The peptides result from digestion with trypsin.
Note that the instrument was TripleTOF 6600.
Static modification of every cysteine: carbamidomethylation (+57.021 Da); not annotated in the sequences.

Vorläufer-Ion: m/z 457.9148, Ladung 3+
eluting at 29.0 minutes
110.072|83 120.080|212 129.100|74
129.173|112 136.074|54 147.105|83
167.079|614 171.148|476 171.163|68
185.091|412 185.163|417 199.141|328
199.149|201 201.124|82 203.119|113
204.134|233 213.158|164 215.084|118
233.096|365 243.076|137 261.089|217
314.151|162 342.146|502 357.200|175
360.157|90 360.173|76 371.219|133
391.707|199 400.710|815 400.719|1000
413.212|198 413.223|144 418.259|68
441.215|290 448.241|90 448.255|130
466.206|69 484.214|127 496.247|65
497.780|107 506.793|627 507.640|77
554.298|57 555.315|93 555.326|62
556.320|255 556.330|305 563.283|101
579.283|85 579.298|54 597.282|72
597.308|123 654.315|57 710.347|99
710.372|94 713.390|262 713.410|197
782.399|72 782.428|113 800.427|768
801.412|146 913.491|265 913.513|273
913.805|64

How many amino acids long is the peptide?
Residues: 13.

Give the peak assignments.
y(8)(2+) at 400.72 | y(8) at 800.43 | y(10)(2+) at 506.79 | b(3)-H2O at 342.15 | internal VV-CO at 171.15 | internal VL-CO at 185.16 | a(2) at 233.10 | internal VV at 199.14 | y(11)(2+) at 556.33 | b(4)-H2O at 441.22 | y(9) at 913.51 | y(7) at 713.39 | y(2) at 204.13 | b(2) at 261.09 | y(8)-H2O(2+) at 391.71 | y(7)(2+) at 357.20 | internal VL at 213.16 | b(2)-H2O at 243.08 | y(11)(3+) at 371.22 | y(9)-H2O(2+) at 448.26 | y(8)-H2O at 782.43 | y(10)-H2O(2+) at 497.78 | b(3) at 360.16 | H immonium at 110.07 | y(4)-NH3(2+) at 201.12 | y(1)-H2O at 129.10 | y(4) at 418.26 | y(5) at 555.33 | b(5)-H2O at 554.30

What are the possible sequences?
EMVVLSGTHTIGK 0.99